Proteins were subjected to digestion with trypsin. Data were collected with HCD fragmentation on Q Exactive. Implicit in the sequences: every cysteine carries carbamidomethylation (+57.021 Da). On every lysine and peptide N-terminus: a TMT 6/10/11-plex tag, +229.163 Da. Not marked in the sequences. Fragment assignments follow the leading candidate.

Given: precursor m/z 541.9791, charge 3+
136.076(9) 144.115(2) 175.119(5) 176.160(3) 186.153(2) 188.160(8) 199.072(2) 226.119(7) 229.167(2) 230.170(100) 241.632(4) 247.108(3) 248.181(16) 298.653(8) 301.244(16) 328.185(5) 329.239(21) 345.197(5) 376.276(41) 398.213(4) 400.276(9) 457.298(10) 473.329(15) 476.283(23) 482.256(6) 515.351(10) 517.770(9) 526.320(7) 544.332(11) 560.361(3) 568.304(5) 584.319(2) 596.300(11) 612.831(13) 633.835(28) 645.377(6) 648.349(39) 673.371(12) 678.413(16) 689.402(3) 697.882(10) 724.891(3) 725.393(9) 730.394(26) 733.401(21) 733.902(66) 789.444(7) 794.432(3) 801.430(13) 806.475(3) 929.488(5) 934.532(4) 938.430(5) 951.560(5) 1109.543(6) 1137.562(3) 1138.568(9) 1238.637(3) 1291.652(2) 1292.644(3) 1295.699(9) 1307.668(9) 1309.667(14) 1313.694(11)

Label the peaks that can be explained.
376.276 = y1; 951.560 = y6; 476.283 = y6^2; 584.319 = y8^2; 612.831 = y9^2; 1295.699 = y10; 648.349 = y10^2; 329.239 = b1; 400.276 = b2; 457.298 = b3; 544.332 = b4; 673.371 = b5; 730.394 = b6; 801.430 = b7; 929.488 = b8; 515.351 = y2-NH3; 678.413 = y3-NH3; 806.475 = y4-NH3; 934.532 = y6-NH3; 526.320 = b4-H2O; 301.244 = a1; 645.377 = a5; 136.076 = imm Y; 230.170 = intact tag

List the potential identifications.
#1 VAGSEGAQYRK - 99%